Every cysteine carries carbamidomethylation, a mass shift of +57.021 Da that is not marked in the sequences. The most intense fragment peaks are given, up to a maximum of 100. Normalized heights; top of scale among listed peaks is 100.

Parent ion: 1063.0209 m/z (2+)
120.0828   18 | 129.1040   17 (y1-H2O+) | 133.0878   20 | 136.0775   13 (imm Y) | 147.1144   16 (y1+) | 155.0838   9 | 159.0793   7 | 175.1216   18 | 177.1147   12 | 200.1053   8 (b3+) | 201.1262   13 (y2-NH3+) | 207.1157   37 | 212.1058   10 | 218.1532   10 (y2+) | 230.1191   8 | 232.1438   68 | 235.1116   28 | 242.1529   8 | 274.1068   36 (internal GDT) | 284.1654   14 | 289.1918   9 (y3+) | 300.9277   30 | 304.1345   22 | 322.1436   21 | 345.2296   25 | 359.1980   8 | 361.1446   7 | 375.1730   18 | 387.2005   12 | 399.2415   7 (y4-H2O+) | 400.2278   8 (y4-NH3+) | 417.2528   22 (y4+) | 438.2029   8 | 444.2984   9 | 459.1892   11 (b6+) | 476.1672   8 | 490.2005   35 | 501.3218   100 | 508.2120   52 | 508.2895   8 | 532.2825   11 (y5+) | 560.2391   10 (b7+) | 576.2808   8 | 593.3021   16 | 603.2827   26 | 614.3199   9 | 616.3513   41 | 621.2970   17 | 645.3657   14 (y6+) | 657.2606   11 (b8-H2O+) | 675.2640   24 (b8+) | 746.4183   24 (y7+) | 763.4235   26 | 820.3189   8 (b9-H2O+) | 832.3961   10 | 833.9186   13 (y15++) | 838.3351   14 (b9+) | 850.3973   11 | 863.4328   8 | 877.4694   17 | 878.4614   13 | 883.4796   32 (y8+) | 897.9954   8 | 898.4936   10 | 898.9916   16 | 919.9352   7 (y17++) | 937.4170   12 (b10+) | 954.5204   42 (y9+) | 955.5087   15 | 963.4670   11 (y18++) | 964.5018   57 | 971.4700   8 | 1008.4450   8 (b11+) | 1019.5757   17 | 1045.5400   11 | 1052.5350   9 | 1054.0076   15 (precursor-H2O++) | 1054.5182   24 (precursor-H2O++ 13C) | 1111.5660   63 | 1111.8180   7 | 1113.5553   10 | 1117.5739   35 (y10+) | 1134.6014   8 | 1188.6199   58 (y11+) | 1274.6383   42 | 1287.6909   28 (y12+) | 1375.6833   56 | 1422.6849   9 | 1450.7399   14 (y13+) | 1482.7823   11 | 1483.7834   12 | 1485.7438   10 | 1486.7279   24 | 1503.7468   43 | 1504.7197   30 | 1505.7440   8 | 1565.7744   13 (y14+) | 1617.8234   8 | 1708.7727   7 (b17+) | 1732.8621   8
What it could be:
* AGASGDTDYVAYAHTLDQAAK, 90%
Modified residues: none | Calculated mass: 2123.9760 Da | Bond coverage: 17 of 20 | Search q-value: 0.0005 | Source protein: UPF0210 protein BTBSAS_10170 (BTBSAS_10170, A0A1D2KX52) | Residues: 84-104 | Termini: one end was not made by the enzyme

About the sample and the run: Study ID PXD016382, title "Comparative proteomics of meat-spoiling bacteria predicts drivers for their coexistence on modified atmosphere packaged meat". Conditions of this sample: material: bacterial cells; medium: meat simulation medium; time: exponential growth phase. The proteins underwent trypsin digestion. Fragmentation by HCD; spectra measured on Q Exactive HF-X.